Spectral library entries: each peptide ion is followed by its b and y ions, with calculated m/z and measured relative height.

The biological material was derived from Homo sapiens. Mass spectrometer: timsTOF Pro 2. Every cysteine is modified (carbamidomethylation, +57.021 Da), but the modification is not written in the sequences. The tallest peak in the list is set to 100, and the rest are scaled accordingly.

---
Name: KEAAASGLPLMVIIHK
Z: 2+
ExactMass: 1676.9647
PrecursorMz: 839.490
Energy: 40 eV
peak_mz: [558.288,950.586,740.449,258.145,397.256,1549.877,400.219,1069.571,510.340,1420.834,1207.723,284.172,471.256,329.182,615.310,1168.639,728.394,1120.691,1394.808,1349.797]
h: [100,91,85,78,75,73,72,57,54,53,49,44,44,38,37,35,35,33,31,14]
ann: ["b6","y8","y6","b2","y3","y15","b4","b11","y4","y14","y11","y2","b5","b3","b7","b12","b8","y10","b14","y13"]

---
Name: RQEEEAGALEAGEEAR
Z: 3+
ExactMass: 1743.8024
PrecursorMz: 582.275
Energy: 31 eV
peak_mz: [632.300,561.263,436.199,871.390,761.342,375.199,874.427,945.464,800.353,984.474,743.332]
h: [100,84,83,75,65,62,59,48,44,38,29]
ann: ["y6","y5","b8^2","b8","y7","y3","y8","y9","b7","b9","b6"]

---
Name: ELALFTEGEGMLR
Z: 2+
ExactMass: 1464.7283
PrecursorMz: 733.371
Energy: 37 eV
peak_mz: [662.329,314.171,243.134,791.372,476.265,574.324,427.255,1152.572,1223.609,892.419,1039.488,605.308]
h: [100,95,92,64,61,45,44,43,40,36,22,13]
ann: ["y6","b3","b2","y7","y4","b5","b4","y10","y11","y8","y9","y5"]

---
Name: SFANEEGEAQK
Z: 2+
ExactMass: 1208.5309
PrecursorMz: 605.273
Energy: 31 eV
peak_mz: [975.438,420.188,306.145,532.273,549.230,346.208,904.401,235.108,1063.433,661.315,935.374,275.171]
h: [100,88,73,53,53,51,47,43,38,37,37,14]
ann: ["y9","b4","b3","y5","b5","y3","y8","b2","b10","y6","b9","y2"]

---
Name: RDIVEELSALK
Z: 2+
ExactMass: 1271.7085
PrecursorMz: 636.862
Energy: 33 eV
peak_mz: [660.393,1013.526,331.234,613.330,1126.610,855.457,888.504,418.266,260.197,742.373,1001.588,789.435,531.350]
h: [100,99,71,65,63,61,61,58,55,55,50,42,32]
ann: ["y6","b9","y3","b5","b10","b7","y8","y4","y2","b6","y9","y7","y5"]

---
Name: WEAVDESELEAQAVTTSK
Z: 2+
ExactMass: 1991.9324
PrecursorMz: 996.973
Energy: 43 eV
peak_mz: [946.379,436.240,535.309,805.441,486.235,734.404,316.129,387.166,601.262,1263.643,1047.568,1176.611,1392.685,1606.781,1188.505,606.346,1059.463,934.484,1557.707,730.304,1507.712,817.336]
h: [100,90,65,63,59,53,49,49,45,43,38,36,35,33,32,32,32,29,25,22,21,17]
ann: ["b8","y4","y5","y8","b4","y7","b2","b3","b5","y12","y10","y11","y13","y15","b10","y6","b9","y9","b14","b6","y14","b7"]

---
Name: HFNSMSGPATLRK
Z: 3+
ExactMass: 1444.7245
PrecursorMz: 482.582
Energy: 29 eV
peak_mz: [486.210,617.250,343.221,415.248,517.346,685.436,588.383,371.732,416.298,761.304,654.840,399.178,742.457,704.282,929.393,829.489,960.530]
h: [100,86,84,66,66,65,62,62,58,55,52,50,45,33,30,27,23]
ann: ["b4","b5","y6^2","y8^2","y4","y6","y5","y7^2","y3","b7","y12^2","b3","y7","b6","b9","y8","y9"]

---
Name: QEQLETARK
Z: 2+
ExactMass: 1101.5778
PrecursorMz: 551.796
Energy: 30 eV
peak_mz: [974.527,845.484,628.294,604.341,717.425,475.299]
h: [100,89,75,63,40,37]
ann: ["y8","y7","b5","y5","y6","y4"]

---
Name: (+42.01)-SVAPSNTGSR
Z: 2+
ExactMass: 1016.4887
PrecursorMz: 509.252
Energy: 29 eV
peak_mz: [621.295,534.263,397.208,420.220,756.352]
h: [100,96,75,65,38]
ann: ["y6","y5","b4","y4","b8"]